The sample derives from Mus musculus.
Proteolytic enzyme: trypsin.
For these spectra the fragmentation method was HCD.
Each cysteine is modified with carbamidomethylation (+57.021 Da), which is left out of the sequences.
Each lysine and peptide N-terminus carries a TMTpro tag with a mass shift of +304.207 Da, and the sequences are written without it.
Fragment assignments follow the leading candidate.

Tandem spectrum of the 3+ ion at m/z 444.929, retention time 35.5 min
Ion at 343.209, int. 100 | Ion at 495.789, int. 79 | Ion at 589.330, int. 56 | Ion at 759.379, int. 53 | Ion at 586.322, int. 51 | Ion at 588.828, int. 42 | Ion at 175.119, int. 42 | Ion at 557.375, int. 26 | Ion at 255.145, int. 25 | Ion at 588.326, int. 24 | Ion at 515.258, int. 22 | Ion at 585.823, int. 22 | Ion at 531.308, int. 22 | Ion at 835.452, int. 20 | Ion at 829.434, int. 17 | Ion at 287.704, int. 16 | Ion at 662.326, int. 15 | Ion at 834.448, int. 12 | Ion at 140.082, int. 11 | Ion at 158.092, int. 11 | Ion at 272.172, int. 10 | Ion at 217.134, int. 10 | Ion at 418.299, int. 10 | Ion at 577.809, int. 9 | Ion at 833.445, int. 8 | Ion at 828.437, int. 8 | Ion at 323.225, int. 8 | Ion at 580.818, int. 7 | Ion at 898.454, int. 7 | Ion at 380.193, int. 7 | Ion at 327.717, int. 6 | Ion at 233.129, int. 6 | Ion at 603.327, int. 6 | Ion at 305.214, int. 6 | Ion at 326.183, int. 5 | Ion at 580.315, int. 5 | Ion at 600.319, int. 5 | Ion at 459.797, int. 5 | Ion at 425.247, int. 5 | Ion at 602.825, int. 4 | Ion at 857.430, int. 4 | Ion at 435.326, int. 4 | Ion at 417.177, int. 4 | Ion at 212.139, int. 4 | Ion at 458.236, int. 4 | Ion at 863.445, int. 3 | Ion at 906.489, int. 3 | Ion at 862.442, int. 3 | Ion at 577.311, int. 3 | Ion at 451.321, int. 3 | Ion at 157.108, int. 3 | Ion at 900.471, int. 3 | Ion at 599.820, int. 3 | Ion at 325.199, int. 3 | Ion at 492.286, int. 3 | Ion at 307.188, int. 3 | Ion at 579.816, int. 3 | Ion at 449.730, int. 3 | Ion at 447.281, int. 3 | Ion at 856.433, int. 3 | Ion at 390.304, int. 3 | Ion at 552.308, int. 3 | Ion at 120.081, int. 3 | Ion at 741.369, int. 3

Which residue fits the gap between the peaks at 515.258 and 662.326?
For a gap of 147.068, the match is phenylalanine (F), with residue mass 147.068.

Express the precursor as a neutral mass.
1331.765 Da, found by subtracting 1.00728 from the m/z and multiplying the difference by 3.

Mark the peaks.
120.081 -> imm F, 157.108 -> y1-H2O, 158.092 -> y1-NH3, 175.119 -> y1, 255.145 -> y2-NH3, 272.172 -> y2, 287.704 -> b2^2, 305.214 -> cleaved tag, 325.199 -> y3-H2O, 326.183 -> y3-NH3, 327.717 -> b3-NH3^2, 343.209 -> y3, 380.193 -> y7^2, 390.304 -> a1, 417.177 -> internal-PFGD, 418.299 -> b1, 449.730 -> y8-NH3^2, 458.236 -> y4, 495.789 -> b6^2, 515.258 -> y5, 531.308 -> b7^2, 557.375 -> b2-NH3, 662.326 -> y6, 741.369 -> y7-H2O, 759.379 -> y7, 898.454 -> y8-NH3

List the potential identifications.
LRPFGDAPR 99%